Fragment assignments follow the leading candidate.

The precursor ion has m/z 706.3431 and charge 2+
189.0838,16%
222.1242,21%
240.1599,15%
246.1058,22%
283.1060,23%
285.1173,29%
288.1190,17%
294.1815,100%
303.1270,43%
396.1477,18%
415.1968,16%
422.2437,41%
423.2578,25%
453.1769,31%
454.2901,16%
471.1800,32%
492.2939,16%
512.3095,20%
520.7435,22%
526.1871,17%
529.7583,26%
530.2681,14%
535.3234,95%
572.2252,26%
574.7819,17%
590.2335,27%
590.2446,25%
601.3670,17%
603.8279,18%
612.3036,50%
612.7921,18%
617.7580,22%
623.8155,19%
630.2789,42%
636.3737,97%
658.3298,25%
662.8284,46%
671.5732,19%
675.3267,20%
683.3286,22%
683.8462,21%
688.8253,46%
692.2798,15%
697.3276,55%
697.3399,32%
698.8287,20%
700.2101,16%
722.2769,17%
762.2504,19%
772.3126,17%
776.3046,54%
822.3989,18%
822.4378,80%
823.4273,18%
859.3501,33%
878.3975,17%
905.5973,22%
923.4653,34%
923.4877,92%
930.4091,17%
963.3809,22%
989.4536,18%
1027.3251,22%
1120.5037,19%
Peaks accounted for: 189.08 = b2; 246.11 = b3; 285.12 = b4-H2O; 288.12 = int GET; 294.18 = y2; 303.13 = b4; 422.24 = y3; 471.18 = b6-H2O; 535.32 = y4; 572.23 = b7-H2O; 574.78 = y11-H2O++; 590.24 = b7; 612.30 = y12++; 636.37 = y5; 662.83 = y13++; 697.33 = p-H2O++; 776.30 = b9; 822.44 = y7; 859.35 = b10-H2O; 923.49 = y8
Top hit: STGGGETGETLQKF
Estimated confidence: very high, 99%
Elemental formula: C59H94N16O24
Monoisotopic mass: 1410.6627 Da
Mass error: +6.3 ppm
Protein: Periostin (Postn, Q62009)
Location: 768-781
Observed mass: 1410.672 Da

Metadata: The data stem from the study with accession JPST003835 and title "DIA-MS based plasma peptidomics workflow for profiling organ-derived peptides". The origin of the sample is Mus musculus. Conditions of this sample: material: plasma; extract: endogenous peptide extract. The samples were not digested with a protease. Instrument | timsTOF HT.